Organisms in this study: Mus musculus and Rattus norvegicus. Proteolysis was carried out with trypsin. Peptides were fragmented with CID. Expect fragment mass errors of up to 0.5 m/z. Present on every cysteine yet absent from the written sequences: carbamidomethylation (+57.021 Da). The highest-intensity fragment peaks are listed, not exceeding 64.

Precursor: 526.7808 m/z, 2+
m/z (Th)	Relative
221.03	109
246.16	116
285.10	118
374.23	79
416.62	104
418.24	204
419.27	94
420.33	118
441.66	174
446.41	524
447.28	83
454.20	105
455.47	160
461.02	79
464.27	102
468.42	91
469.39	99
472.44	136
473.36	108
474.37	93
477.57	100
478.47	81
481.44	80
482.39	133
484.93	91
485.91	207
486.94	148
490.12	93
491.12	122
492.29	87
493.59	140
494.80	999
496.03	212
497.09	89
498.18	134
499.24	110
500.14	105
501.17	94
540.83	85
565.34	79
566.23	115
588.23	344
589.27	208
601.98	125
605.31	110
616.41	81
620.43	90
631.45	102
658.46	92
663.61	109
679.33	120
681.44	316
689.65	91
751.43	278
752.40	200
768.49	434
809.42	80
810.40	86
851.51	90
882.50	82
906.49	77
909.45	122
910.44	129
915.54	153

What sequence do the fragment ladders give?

Given a precursor m/z of 526.7808 and a charge of 2+, the neutral mass equals 1051.547 Da.

Take water plus a proton (19.018) as the start and read the y series from the C-terminus:
y 374.23: +355.21 = an unread stretch
y 681.44: +307.21 = a gap, perhaps C(+57.02) + F, or C(+57.02) + M(+15.99)
y 768.49: +87.05 = S
y 915.54: +147.05 = perhaps F, or M(+15.99)
MH+ minus the last y ion: 137.01 = H

b ladder as read from the N-terminus, with a proton (1.007) as the base:
b2 285.10: +284.09 = a gap, perhaps F + H, or H + M(+15.99), or K/Q + R
b 566.23: +281.13 = an unread stretch
b 679.33: +113.10 = L/I
b 906.49: +227.16 = a gap, perhaps A + R, or K/Q + V, or L/I + N
Subtracting water and the last b ion from MH+: 128.05 = K/Q

Joining the ladders at b 566.23 and y 681.44: 194.11 = a gap, perhaps G + H, or P + P

These steps get as far as H[147.05 Da]S[194.11 Da]L[227.16 Da](K/Q), leaving the gaps open. L is written for L/I.

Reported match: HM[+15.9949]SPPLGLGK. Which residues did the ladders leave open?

Gap 147.05 -> M[+15.9949] (147.035)
Gap 194.11 -> PP (194.106)
Gap 227.16 -> GLG (227.127)
Whole peptide: calculated 1051.548 Da, measured 1051.547.

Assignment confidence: very strong, 99%
Fragment matches: 285.10 -> b2+, 374.23 -> y4+, 566.23 -> b5+, 679.33 -> b6+, 681.44 -> y7+, 751.43 -> y8-NH3+, 768.49 -> y8+, 906.49 -> b9+, 915.54 -> y9+